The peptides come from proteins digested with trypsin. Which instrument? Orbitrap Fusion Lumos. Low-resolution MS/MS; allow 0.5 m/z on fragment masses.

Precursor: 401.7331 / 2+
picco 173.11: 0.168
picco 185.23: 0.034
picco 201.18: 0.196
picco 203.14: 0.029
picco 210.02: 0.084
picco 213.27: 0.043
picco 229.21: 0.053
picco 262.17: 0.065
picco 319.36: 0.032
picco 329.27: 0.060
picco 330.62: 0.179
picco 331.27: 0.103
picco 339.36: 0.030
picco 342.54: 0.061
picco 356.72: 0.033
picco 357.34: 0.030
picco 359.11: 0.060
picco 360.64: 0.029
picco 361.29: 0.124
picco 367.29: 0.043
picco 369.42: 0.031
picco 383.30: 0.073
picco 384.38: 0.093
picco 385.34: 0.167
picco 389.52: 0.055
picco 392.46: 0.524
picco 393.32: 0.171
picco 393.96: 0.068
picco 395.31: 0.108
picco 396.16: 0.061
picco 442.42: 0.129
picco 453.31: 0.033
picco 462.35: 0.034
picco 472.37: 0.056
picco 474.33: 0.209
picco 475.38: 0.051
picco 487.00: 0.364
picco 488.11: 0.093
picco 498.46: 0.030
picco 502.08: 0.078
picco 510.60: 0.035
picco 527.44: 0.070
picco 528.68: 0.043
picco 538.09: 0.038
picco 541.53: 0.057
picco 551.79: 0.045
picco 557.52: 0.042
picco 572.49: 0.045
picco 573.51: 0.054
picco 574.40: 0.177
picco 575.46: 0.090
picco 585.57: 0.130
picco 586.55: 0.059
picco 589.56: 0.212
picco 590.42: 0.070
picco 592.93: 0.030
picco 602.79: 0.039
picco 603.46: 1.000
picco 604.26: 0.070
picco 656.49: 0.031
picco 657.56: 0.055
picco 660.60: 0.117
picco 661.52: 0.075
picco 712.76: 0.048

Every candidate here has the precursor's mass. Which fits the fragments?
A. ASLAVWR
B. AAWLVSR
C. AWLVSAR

B, i.e. AAWLVSR. Ion types: b and y; matched: 2 for A, 8 for B and 1 for C.

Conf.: very likely
What each peak is:
precursor-H2O 2+ 392.46
y4 474.33
b4 442.42
y3 361.29
y5 660.60
y2 262.17
b3 329.27
b5 541.53
y4 13C 475.38